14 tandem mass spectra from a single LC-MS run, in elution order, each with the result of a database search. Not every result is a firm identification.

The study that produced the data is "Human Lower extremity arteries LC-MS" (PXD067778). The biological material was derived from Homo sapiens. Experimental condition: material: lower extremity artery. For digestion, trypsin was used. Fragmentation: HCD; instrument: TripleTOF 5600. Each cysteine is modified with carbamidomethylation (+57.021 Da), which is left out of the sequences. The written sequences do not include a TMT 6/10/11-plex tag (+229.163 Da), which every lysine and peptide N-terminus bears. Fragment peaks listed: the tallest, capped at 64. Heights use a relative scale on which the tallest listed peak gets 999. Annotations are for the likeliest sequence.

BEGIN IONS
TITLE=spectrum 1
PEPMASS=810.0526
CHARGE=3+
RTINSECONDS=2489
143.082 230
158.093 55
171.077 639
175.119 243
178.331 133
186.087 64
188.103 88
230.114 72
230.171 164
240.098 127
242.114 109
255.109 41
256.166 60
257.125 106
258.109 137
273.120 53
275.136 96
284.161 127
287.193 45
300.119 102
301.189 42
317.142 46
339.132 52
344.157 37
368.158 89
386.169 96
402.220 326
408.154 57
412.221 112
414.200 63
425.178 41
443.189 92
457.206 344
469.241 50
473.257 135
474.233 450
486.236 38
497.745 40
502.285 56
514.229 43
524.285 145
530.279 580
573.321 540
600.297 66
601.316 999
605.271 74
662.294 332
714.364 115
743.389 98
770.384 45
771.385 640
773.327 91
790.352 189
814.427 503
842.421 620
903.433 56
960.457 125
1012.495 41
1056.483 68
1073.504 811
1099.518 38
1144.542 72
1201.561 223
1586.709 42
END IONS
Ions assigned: y(1) +R 175.119, y(4) +P(ox)GE 474.233, y(5) +M 605.271, y(6) +G 662.294, y(7) +Q 790.352, y(8) +L 903.433, y(9) +G 960.457, y(10) +P(ox) 1073.504, y(11) +A 1144.542, y(12) +G 1201.561, b(1) +G 287.193, b(2) +D 402.220, b(3) +A 473.257, b(4) +G 530.279, b(5) +A 601.316, b(6) +P(ox) 714.364, b(7) +G 771.385, b(8) +A 842.421, b(10) +P(ox)G 1012.495, b(11) +S 1099.518, y(1)-NH3 158.093, y(3)-NH3 344.157, y(4)-NH3 457.206, y(7)-NH3 773.327, y(10)-NH3 1056.483, a(4) 502.285, a(5) 573.321, a(7) 743.389, a(8) 814.427, internal P(ox)G-CO 143.082, internal P(ox)G 171.077, internal QG 186.087, internal P(ox)GS-H2O 240.098, internal GAP(ox) 242.114, internal GSQ-H2O 255.109, internal QGA 257.125, internal P(ox)GS 258.109, internal GSQ 273.120, internal P(ox)GL 284.161, internal P(ox)GE 300.119, internal P(ox)GSQ 386.169, internal P(ox)GLQ 412.221, internal P(ox)GSQG 443.189, internal P(ox)GLQG 469.241, internal P(ox)GSQGA 514.229, whole tag 230.171
Best match: GDAGAP(ox)GAP(ox)GSQGAP(ox)GLQGMP(ox)GER
Probability: 0.75

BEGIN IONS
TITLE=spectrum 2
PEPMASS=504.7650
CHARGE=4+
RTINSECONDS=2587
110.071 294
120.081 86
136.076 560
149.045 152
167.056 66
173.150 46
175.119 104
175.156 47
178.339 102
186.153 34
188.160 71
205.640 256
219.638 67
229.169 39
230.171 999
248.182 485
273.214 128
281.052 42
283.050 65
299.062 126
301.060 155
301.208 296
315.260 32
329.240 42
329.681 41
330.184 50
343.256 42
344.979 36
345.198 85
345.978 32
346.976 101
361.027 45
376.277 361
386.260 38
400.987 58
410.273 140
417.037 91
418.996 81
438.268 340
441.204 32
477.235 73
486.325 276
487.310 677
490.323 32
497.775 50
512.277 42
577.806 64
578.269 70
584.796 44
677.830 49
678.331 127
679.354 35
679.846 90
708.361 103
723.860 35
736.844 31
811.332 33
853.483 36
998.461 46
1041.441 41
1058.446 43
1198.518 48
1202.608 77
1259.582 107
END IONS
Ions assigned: y(1) +K 376.277, y(2) +N 490.323, y(8)²⁺ 577.806, y(10)²⁺ +GF 679.846, y(11)²⁺ +G 708.361, b(1) +A 301.208, b(2) +H 438.268, b(2)²⁺ 219.638, b(4)²⁺ +YG 329.681, a(1) 273.214, a(2) 410.273, immonium H 110.071, immonium F 120.081, immonium Y 136.076, whole tag 230.171
Best match: AHYGGFTVQNEANK plus a sodium ion in place of a proton (+21.982 Da), site not determined
Probability: 0.90

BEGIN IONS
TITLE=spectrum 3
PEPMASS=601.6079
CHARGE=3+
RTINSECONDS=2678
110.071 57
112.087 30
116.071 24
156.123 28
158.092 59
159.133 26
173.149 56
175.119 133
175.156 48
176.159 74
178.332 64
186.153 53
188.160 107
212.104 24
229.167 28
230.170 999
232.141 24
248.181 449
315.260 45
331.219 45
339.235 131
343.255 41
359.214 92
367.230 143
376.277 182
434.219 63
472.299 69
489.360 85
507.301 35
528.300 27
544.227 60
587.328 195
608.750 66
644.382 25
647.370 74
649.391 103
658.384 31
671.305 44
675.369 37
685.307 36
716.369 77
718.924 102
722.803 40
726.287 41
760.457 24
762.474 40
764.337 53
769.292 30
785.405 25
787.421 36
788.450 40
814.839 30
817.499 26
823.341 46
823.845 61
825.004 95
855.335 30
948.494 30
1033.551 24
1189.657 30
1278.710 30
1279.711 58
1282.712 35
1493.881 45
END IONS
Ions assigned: y(1) +R 175.119, y(2) +G 232.141, y(4) +AM 434.219, y(7) +SNE 764.337, y(10)²⁺ +ATE(na) 544.227, y(11)²⁺ +E 608.750, y(13)²⁺ +LD 722.803, b(1) +E 359.214, b(2) +L 472.299, b(3) +D 587.328, b(4) +E 716.369, y(1)-NH3 158.092, a(1) 331.219, immonium R-NH3 112.087, whole tag 230.170
Best match: ELDEATESNEAMGR, carrying a sodium ion in place of a proton (+21.982 Da) at an undetermined site
Probability: 0.90

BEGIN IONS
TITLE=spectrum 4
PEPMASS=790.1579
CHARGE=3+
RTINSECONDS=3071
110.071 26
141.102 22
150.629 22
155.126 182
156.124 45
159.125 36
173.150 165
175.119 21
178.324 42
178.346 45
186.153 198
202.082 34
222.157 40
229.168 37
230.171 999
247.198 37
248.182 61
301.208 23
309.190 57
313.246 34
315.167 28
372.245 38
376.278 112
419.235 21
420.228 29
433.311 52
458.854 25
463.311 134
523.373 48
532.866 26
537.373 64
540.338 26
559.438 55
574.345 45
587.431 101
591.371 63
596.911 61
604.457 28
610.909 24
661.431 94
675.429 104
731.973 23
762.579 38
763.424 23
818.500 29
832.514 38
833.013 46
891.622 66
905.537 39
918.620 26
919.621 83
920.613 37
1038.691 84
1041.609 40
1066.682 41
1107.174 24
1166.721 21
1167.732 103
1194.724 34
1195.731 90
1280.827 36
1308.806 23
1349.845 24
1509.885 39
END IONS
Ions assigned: y(1) +K 376.278, y(2) +S 463.311, y(3) +Q 591.371, y(5) +NL 818.500, y(6) +S 905.537, b(1) +K 587.431, b(3)²⁺ +KE 537.373, b(4)²⁺ +F 610.909, b(5) +E 1349.845, b(5)²⁺ 675.429, b(6)²⁺ +I 731.973, b(8)²⁺ +SN 832.514, y(3)-NH3 574.345, a(1) 559.438, whole tag 230.171, b(8)²⁺ M+1 833.013
Best match: KKEFEISNLQSK isolated at M+1
Probability: 0.99

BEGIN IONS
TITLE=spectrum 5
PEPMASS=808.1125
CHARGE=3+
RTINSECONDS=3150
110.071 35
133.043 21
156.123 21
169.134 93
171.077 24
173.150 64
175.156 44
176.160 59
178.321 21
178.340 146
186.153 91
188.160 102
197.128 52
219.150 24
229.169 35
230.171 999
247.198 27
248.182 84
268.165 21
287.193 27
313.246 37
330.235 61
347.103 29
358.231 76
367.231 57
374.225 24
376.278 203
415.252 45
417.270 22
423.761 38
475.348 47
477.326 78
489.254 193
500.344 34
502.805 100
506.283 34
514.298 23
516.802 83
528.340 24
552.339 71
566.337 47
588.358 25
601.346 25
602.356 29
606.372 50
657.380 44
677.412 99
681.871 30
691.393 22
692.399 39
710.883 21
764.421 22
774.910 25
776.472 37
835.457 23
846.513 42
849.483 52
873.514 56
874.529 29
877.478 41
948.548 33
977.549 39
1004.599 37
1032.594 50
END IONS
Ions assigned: y(1) +K 376.278, y(2) +T 477.326, y(3) +E 606.372, y(4) +A 677.412, y(5) +V 776.472, b(1) +G 287.193, b(2) +S 374.225, b(3) +D 489.254, b(4) +K 846.513, b(4)²⁺ 423.761, b(5) +W 1032.594, b(5)²⁺ 516.802, b(6)²⁺ +V 566.337, b(8)²⁺ +AC 681.871, b(10)²⁺ +GE 774.910, y(3)-H2O 588.358, b(4)-NH3²⁺ 415.252, a(5) 1004.599, internal PVA 268.165, internal CGE 347.103, immonium C(cam) 133.043, whole tag 230.171
Best match: GSDKWVACGEPVAETK isolated at M+1
Probability: 0.99

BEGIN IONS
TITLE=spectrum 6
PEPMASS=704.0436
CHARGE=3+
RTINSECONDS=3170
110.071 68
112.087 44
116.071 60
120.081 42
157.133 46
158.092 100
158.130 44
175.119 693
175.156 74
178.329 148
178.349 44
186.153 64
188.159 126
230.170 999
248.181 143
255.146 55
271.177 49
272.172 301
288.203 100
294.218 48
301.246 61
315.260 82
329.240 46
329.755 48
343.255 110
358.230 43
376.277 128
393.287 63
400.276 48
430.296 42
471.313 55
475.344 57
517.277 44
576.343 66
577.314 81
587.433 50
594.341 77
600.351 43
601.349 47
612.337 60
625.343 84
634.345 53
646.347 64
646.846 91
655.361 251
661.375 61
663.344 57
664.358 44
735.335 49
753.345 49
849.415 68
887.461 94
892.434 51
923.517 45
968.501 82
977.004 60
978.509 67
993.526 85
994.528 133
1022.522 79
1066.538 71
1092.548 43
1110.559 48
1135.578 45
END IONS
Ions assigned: y(1) +R 175.119, y(4) +LND 517.277, y(7) +LQE 887.461, b(1) +L 343.255, b(2) +Q 471.313, b(3) +E 600.351, b(6)²⁺ +KE(na)D 612.337, b(12)²⁺ 968.501, y(1)-NH3 158.092, a(1) 315.260, immonium R-NH3 112.087, whole tag 230.170
Best match: LQEKEDLQELNDR with a sodium ion in place of a proton (+21.982 Da) (unlocalised)
Probability: 0.90

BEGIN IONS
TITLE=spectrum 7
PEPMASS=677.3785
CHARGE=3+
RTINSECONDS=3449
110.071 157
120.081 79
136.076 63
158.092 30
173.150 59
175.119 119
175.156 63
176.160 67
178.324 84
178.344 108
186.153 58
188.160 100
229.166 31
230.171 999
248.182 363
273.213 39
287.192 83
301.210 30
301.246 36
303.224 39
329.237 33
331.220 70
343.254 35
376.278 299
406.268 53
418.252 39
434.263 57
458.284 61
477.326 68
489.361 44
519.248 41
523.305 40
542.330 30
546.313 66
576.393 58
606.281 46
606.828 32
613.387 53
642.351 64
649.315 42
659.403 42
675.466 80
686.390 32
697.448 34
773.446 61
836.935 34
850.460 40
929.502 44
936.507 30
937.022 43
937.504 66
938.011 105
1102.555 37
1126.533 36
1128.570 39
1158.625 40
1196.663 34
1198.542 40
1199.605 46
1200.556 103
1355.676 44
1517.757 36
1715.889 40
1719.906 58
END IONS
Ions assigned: y(1) +K 376.278, y(2) +L 489.361, y(3) +S 576.393, y(4) +V 675.466, y(9) 1158.625, y(14)²⁺ 850.460, b(1) +T 331.220, b(2) +S 418.252, b(3) +Q 546.313, b(4) +L 659.403, b(5) +N 773.446, b(11) 1355.676, a(1) 303.224, whole tag 230.171
Best match: TSQLNVGTSTDVSLK with a sodium ion in place of a proton (+21.982 Da); the site is not settled
Probability: 0.90

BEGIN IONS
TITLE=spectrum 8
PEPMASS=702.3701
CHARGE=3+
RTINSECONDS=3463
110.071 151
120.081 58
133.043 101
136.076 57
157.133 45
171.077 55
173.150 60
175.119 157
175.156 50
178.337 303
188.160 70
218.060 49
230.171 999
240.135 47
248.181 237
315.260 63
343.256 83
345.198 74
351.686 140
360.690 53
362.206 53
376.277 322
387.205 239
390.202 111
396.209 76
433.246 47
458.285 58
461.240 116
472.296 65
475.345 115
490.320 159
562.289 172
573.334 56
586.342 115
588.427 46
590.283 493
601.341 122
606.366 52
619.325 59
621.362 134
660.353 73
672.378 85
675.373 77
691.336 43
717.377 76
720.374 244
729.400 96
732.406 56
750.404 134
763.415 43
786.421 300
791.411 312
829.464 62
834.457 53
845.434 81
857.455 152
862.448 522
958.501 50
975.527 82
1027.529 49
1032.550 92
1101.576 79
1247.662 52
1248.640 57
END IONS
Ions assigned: y(1) +K 376.277, y(2) +N 490.320, y(9) 1248.640, y(10)²⁺ +A 660.353, y(12)²⁺ +GG 717.377, b(1) +L 343.256, b(2) +E 472.296, b(3) +E 601.341, b(4) +A 672.378, b(5) +G 729.400, b(6) +G 786.421, b(7) +A 857.455, b(8) +T 958.501, b(9) +S(-h2o) 1027.529, y(5)-NH3 862.448, a(1) 315.260, a(7) 829.464, whole tag 230.171
Best match: LEEAGGATS(-h2o)AQIEM(ox)NK
Probability: 0.55
Could also be: LEEAGGATSAQIE(-h2o)M(ox)NK (confidence 0.20); LEEAGGAT(-h2o)SAQIEM(ox)NK (confidence 0.10)
Same sequence; the site is what is uncertain.

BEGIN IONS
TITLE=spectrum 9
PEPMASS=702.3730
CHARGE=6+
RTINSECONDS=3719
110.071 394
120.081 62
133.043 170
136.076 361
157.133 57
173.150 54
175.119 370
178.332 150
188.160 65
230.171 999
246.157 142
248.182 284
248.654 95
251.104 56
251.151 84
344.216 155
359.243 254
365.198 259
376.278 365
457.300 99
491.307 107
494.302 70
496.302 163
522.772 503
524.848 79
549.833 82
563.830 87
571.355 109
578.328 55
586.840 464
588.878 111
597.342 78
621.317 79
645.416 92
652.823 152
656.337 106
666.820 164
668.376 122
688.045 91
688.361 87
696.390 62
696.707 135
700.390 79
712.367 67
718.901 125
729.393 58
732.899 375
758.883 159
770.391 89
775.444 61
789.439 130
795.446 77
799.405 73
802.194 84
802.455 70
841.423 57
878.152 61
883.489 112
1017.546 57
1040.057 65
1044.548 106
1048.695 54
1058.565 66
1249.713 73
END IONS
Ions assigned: y(1) +R 175.119, y(2) +A 246.157, y(3) +L 359.243, y(4) +H 496.302, y(4)²⁺ 248.654, y(5) +C 656.337, y(6) +N 770.391, y(7) +A 841.423, b(1) +N 344.216, b(2) +L 457.300, b(3) +N 571.355, b(4) +E 700.390, b(6)²⁺ +KD 586.840, b(7)²⁺ +Y 668.376, b(8)²⁺ +E 732.899, b(9)²⁺ +L 789.439, b(13)²⁺ 1040.057, b(6)-NH3²⁺ 578.328, immonium H 110.071, immonium C(cam) 133.043, immonium Y 136.076, whole tag 230.171
Best match: NLNEKDYELLCLDGTRKPVEEYANCHLAR isolated at M+1
Probability: 0.99

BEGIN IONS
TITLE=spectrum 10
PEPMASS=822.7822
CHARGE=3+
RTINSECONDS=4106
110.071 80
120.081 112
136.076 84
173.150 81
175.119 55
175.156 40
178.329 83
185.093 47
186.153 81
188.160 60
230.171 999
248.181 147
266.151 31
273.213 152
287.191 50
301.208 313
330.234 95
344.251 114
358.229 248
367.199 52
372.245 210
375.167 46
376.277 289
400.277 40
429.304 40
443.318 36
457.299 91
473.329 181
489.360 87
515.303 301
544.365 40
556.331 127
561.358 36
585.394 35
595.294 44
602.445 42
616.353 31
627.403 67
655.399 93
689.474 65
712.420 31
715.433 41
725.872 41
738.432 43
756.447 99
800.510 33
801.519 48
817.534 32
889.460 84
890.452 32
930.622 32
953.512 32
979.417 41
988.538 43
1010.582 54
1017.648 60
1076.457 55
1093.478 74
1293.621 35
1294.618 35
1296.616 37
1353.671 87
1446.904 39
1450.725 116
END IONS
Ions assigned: y(1) +K 376.277, y(3) +AN 561.358, y(11)²⁺ 725.872, b(1) +A 301.208, b(2) +A 372.245, b(4) +PS 556.331, b(5) +V 655.399, b(6) +T 756.447, b(6)-H2O 738.432, a(1) 273.213, a(2) 344.251, a(5) 627.403, immonium F 120.081, whole tag 230.171
Best match: AAPSVTLFPPSSEELQANK plus a sodium ion in place of a proton (+21.982 Da), site not determined
Probability: 0.90

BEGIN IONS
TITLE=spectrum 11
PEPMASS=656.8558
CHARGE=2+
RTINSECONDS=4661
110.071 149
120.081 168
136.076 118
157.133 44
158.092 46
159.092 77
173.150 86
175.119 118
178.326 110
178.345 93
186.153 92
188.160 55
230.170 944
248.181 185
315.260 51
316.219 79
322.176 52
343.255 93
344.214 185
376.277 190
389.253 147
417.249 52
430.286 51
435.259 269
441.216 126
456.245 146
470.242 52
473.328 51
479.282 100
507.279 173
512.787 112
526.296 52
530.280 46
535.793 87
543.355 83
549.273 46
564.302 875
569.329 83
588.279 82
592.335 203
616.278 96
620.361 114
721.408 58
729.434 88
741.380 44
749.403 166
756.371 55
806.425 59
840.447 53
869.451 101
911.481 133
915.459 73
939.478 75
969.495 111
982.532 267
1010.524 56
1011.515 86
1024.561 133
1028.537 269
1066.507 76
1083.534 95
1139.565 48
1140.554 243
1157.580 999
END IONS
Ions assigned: -
Best match: no reliable match

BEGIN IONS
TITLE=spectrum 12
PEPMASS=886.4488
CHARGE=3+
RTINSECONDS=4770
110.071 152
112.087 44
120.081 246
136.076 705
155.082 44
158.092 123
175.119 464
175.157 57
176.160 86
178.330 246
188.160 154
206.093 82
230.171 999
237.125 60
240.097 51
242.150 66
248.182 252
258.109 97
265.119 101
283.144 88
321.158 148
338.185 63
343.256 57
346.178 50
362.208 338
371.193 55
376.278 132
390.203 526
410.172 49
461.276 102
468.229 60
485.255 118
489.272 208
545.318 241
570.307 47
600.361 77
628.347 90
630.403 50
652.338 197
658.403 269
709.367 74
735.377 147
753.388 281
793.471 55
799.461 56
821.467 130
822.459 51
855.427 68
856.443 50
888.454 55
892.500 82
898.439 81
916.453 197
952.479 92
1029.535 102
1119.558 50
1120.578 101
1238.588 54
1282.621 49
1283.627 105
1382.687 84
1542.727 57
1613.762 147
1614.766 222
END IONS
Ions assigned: y(1) +R 175.119, y(2) +Y 338.185, y(3) +F 485.255, y(8) 1119.558, y(9) +Y 1282.621, y(1)-NH3 158.092, y(2)-NH3 321.158, y(3)-NH3 468.229, internal IQE 371.193, immonium R-NH3 112.087, immonium F 120.081, immonium Y 136.076, whole tag 230.171, y(9) M+1 1283.627
Best match: EPDWKCVYTYIQEFYR isolated at M+2
Probability: 0.75

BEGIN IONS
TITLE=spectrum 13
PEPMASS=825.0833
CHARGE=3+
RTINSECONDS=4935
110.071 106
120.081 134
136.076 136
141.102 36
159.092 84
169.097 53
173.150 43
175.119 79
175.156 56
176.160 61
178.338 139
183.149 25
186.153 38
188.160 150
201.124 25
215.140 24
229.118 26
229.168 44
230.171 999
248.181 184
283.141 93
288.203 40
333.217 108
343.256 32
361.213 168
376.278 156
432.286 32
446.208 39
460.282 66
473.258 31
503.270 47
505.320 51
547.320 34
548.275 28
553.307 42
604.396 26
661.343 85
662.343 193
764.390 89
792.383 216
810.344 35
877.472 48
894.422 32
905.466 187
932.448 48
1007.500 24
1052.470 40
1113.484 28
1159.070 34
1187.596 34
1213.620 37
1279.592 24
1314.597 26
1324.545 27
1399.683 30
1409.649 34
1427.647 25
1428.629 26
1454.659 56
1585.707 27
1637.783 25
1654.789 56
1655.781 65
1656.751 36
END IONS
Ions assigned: y(1) +K 376.278, y(2) +E 505.320, y(3) +V 604.396, y(8) 1213.620, y(9) +W 1399.683, y(15)²⁺ 1007.500, b(1) +M 361.213, b(2) +V 460.282, b(3) +S 547.320, b(4) +D 662.343, a(1) 333.217, a(2) 432.286, immonium W 159.092, whole tag 230.171
Best match: MVSDINNAWGCLEQVEK and a sodium ion in place of a proton (+21.982 Da), position not fixed by the fragments
Probability: 0.90

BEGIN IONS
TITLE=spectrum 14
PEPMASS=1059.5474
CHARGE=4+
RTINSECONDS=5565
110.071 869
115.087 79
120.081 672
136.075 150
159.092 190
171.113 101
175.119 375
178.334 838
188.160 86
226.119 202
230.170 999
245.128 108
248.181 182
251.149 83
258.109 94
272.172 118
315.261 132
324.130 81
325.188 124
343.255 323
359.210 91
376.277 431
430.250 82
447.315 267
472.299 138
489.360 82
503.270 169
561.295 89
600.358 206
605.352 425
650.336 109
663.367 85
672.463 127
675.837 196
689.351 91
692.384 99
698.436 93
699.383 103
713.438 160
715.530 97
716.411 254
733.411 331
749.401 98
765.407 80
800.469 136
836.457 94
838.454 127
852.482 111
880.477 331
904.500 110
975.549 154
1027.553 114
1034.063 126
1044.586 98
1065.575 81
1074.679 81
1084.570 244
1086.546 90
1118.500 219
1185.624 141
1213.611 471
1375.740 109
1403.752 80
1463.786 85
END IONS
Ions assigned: y(1) +R 175.119, y(6) 716.411, b(1) +L 343.255, b(3) +FD 605.352, b(4) +Q 733.411, b(5) +F 880.477, b(6) +F 1027.553, b(7) +G 1084.570, b(8) +E 1213.611, b(9)²⁺ +H 675.837, y(6)-NH3 699.383, a(1) 315.261, a(5) 852.482, a(8) 1185.624, internal FP 245.128, internal HL 251.149, internal GEH 324.130, immonium H 110.071, immonium F 120.081, immonium Y 136.075, whole tag 230.170
Best match: LFDQFFGEHLLESDLFPTSTSLSPFYLRPPSFLR isolated at M+2
Probability: 0.90